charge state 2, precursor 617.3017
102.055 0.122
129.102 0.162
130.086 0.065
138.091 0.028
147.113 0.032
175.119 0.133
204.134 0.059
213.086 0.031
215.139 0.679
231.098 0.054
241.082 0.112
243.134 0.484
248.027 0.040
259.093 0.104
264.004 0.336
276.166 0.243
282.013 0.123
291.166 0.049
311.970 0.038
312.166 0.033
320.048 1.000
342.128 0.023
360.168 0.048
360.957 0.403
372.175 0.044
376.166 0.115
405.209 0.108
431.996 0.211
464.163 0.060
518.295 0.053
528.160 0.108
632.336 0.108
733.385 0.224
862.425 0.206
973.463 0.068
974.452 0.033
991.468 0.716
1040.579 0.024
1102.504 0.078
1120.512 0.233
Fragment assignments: 175.119 [y1]; 276.166 [y2]; 405.209 [y3]; 518.295 [y4]; 632.336 [y5]; 733.385 [y6]; 862.425 [y7]; 991.468 [y8]; 1120.512 [y9]; 243.134 [b2]; 372.175 [b3]; 973.463 [y8-H2O]; 1102.504 [y9-H2O]; 215.139 [a2]; 213.086 [int(ET-H2O)]; 231.098 [int(ET)]; 241.082 [int(EE-H2O)]; 259.093 [int(EE)]; 102.055 [immonium E]
Potential peptides:
* IEEETNLETR (0.99)
PTMs: none
Calculated mass: 1232.5885 Da
Precursor error: +0.3 ppm
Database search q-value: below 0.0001
Organism: Bacillus subtilis
Observed mass: 1232.589 Da
Order taken from the database: none

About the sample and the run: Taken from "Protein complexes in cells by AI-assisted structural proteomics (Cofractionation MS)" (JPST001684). Sampled organism(s): Bacillus subtilis subsp. subtilis str. 168. Sample conditions: strain: 168. The peptides come from proteins digested with trypsin. Mass spectrometer: Q Exactive.